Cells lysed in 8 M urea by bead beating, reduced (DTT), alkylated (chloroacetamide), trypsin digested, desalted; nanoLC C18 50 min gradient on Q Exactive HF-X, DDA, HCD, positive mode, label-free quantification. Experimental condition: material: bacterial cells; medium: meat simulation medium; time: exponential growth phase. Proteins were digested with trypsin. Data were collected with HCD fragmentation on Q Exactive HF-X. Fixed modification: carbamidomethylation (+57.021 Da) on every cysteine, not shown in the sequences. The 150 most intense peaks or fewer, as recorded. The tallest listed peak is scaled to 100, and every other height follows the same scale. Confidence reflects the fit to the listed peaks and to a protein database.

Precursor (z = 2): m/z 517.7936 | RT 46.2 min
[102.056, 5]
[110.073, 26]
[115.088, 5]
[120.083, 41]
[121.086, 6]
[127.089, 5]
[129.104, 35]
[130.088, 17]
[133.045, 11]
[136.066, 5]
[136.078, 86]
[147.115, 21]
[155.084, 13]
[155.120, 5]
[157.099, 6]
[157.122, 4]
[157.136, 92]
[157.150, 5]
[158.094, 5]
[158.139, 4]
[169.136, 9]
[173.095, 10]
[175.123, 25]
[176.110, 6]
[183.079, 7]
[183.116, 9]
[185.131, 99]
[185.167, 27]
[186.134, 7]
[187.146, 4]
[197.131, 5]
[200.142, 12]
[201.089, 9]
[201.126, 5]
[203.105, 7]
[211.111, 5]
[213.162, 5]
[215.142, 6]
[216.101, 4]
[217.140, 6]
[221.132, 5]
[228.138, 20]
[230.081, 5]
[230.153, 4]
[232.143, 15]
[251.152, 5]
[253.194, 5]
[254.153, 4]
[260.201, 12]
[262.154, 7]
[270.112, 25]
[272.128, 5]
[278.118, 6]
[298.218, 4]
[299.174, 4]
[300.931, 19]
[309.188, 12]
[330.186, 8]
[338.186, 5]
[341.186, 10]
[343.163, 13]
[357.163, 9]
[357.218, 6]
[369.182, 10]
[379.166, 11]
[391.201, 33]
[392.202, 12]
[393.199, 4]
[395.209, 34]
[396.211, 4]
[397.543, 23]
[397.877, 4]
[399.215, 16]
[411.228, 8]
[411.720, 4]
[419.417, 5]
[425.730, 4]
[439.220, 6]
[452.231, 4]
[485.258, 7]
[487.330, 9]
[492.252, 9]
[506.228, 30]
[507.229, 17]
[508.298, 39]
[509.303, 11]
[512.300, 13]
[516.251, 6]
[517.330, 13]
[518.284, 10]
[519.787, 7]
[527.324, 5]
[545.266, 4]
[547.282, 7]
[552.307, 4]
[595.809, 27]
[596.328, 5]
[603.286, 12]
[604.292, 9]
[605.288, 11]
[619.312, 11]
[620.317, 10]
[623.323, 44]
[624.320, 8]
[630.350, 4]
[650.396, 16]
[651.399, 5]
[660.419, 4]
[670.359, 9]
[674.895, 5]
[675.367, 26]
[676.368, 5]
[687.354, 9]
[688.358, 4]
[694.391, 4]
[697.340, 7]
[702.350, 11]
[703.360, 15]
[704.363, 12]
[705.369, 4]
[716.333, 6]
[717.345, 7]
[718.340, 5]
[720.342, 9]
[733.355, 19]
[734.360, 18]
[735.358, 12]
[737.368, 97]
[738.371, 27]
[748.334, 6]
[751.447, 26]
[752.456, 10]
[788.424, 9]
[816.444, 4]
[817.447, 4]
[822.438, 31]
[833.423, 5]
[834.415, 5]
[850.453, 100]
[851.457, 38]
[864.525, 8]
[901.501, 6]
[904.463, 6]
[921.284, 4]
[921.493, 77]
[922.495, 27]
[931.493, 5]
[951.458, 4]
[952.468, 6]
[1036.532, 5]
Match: IALNDLYGR [very strong]
Modifications: none | Chemical formula: C46H75N13O14 | Precursor mass error: +16.4 ppm | Explained intensity: 46% | Protein: Glycoside hydrolase family 1 protein (CNY62_04770, A0A291C192) | Species: Brochothrix thermosphacta | Precursor neutral mass: 1033.573 Da | Order not fixed by the main ion series: none
Peak labels: 136.078 (Imm-Y); 157.136 (a2); 158.094 (y1-NH3); 158.139 (a2 isotope); 175.123 (y1); 185.131 (b2); 186.134 (b2 isotope); 200.142 (int LN-CO); 228.138 (int LN); 230.081 (int ND); 232.143 (y2); 298.218 (b3); 299.174 (int ALN); 343.163 (int LND); 395.209 (y3); 396.211 (y3 isotope); 425.730 (y7++); 506.228 (int NDLY); 507.229 (int NDLY isotope); 508.298 (y4); 509.303 (y4 isotope); 623.323 (y5); 624.320 (y5 isotope); 720.342 (y6-NH3); 737.368 (y6); 738.371 (y6 isotope); 833.423 (y7-NH3); 850.453 (y7); 851.457 (y7 isotope); 904.463 (y8-NH3); 921.493 (y8); 922.495 (y8 isotope)